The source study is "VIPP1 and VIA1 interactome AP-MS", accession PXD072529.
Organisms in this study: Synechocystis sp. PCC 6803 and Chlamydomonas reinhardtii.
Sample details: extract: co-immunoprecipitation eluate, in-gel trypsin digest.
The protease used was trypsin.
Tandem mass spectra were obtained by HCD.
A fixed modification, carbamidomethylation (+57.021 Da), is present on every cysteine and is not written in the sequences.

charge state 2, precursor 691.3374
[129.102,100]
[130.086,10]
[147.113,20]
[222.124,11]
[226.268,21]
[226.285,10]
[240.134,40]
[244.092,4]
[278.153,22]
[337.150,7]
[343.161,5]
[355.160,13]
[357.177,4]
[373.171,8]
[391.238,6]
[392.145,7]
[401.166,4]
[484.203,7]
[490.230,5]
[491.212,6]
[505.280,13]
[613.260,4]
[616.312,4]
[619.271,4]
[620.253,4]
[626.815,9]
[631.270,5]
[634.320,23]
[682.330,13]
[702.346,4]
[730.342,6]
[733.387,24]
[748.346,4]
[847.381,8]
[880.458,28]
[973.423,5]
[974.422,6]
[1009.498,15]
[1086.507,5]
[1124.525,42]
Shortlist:
1) EKDEFVENIMK	99%
Error: +0.5 ppm; Cleavages seen: 10 of 10; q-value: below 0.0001; Species: Chlamydomonas reinhardtii
Ions assigned: y1-H2O (129.102) | y1-NH3 (130.086) | y1 (147.113) | b2-H2O (240.134) | internal-EN (244.092) | y2 (278.153) | internal-VEN (343.161) | b3-H2O (355.160) | internal-ENI (357.177) | b3 (373.171) | y3 (391.238) | internal-DEF (392.145) | b4-H2O (484.203) | internal-FVEN (490.230) | internal-DEFV (491.212) | y4 (505.280) | y5-H2O (616.312) | y10²⁺ (626.815) | b5-H2O (631.270) | y5 (634.320) | precursor-H2O²⁺ (682.330) | b6-H2O (730.342) | y6 (733.387) | b6 (748.346) | y7 (880.458) | b8-H2O (973.423) | b8-H2O iso1 (974.422) | y8 (1009.498) | b9-H2O (1086.507) | y9 (1124.525)